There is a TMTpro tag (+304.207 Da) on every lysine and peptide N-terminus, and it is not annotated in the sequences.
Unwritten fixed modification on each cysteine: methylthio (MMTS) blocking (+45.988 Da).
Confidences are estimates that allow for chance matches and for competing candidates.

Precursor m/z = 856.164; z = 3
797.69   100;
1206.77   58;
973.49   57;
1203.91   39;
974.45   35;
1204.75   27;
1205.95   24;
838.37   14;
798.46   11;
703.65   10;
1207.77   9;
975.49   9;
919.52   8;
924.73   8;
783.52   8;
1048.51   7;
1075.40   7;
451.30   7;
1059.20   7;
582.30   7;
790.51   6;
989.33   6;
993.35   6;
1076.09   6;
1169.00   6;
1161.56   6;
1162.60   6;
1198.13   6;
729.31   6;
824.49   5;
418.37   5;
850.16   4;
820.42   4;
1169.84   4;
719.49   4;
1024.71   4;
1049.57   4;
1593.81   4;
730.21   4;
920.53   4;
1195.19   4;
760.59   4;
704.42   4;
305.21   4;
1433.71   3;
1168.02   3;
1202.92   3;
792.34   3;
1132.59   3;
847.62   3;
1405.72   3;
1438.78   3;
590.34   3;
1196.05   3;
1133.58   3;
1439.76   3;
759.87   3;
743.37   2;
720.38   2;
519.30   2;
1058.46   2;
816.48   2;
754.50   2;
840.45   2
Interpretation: LTAEAEELKPFFMK
How sure: 0.99
Modifications: only the fixed ones
Formula: C101[13C]21H195N19[15N]6O31S
Theoretical neutral mass: 2565.4698 Da
Matched intensity: 47%
Protein: Sterol O-acyltransferase 1 (SOAT1, P35610)
Protein positions: 54-67
Organism: Homo sapiens
Precursor neutral mass: 2565.470 Da
Peaks accounted for:
797.69   100 b(9)(2+);
1206.77   58 unknown;
973.49   57 y(5);
1203.91   39 unknown;
974.45   35 y(5) iso1;
1204.75   27 unknown;
1205.95   24 unknown;
838.37   14 unknown;
798.46   11 unknown;
703.65   10 y(6)(2+);
1207.77   9 unknown;
975.49   9 unknown;
919.52   8 b(6) or b(11)(2+);
924.73   8 y(10)(2+);
783.52   8 unknown;
1048.51   7 b(7);
1075.40   7 unknown;
451.30   7 y(1);
1059.20   7 unknown;
582.30   7 y(2);
790.51   6 b(5);
989.33   6 unknown;
993.35   6 unknown;
1076.09   6 unknown;
1169.00   6 unknown;
1161.56   6 b(8);
1162.60   6 unknown;
1198.13   6 unknown;
729.31   6 y(3);
824.49   5 y(8)(2+);
418.37   5 b(1);
850.16   4 unknown;
820.42   4 unknown;
1169.84   4 unknown;
719.49   4 b(4);
1024.71   4 y(12)(2+);
1049.57   4 unknown;
1593.81   4 b(9);
730.21   4 unknown;
920.53   4 unknown;
1195.19   4 unknown;
760.59   4 unknown;
704.42   4 unknown;
305.21   4 unknown;
1433.71   3 unknown;
1168.02   3 unknown;
1202.92   3 unknown;
792.34   3 unknown;
1132.59   3 unknown;
847.62   3 unknown;
1405.72   3 y(6);
1438.78   3 unknown;
590.34   3 b(3);
1196.05   3 unknown;
1133.58   3 unknown;
1439.76   3 unknown;
759.87   3 y(7)(2+);
743.37   2 unknown;
720.38   2 b(4) iso1;
519.30   2 b(2);
1058.46   2 unknown;
816.48   2 unknown;
754.50   2 unknown;
840.45   2 unknown

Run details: In terms of species, the sample is from Homo sapiens. Experimental condition: strain: neuroblastoma cell line expressing inducible ALK-BirA*; material: cells; extract: streptavidin pull-down of biotinylated proteins. Digested with trypsin. Spectra from Orbitrap Fusion Lumos, fragmentation method CID. MS2 resolution: low (0.5 m/z tolerance).